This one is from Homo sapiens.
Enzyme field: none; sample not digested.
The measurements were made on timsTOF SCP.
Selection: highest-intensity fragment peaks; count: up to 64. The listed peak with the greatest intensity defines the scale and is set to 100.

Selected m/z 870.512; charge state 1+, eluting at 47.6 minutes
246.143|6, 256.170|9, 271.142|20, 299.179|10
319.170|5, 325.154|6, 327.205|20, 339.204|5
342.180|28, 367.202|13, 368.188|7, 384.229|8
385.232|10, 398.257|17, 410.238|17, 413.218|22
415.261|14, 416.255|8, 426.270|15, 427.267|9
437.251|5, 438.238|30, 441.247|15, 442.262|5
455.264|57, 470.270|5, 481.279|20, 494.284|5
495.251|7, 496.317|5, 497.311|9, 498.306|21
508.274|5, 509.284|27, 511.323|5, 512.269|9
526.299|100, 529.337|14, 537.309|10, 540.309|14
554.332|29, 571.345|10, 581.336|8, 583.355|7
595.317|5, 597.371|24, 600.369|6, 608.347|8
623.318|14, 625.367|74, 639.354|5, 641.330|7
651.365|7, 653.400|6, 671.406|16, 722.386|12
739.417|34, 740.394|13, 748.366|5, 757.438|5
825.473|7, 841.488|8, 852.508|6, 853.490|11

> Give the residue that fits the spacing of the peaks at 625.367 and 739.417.
The gap comes to 114.050. The residue that fits is asparagine (N), residue mass 114.043.

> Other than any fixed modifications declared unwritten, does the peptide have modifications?
Nope.

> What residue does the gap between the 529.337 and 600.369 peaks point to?
Measured gap 71.032 versus residue mass 71.037: a match to alanine (A).

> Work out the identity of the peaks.
mz,ion
246.143,y2+
416.255,y4+
529.337,y5+
600.369,y6+
671.406,y7+
271.142,b3+
342.180,b4+
455.264,b5+
526.299,b6+
625.367,b7+
739.417,b8+
327.205,y3-H2O+
583.355,y6-NH3+
325.154,b4-NH3+
437.251,b5-H2O+
438.238,b5-NH3+
509.284,b6-NH3+
608.347,b7-NH3+
722.386,b8-NH3+
427.267,a5+
498.306,a6+
597.371,a7+
852.508,precursor-H2O+
853.490,precursor-NH3+
256.170,internal AAL
384.229,internal QAAL

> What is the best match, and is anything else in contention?
1) AQAALAVNI, probability 0.85
2) NNLIVANL, probability 0.10
More than one peptide fits the precursor and some of the fragments.

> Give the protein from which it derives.
T-complex protein 1 subunit zeta (CCT6A, P40227), residues 16 to 24.

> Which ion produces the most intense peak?
m/z 526.299: b6+, the first 6 residues (AQAALA), charge 1+.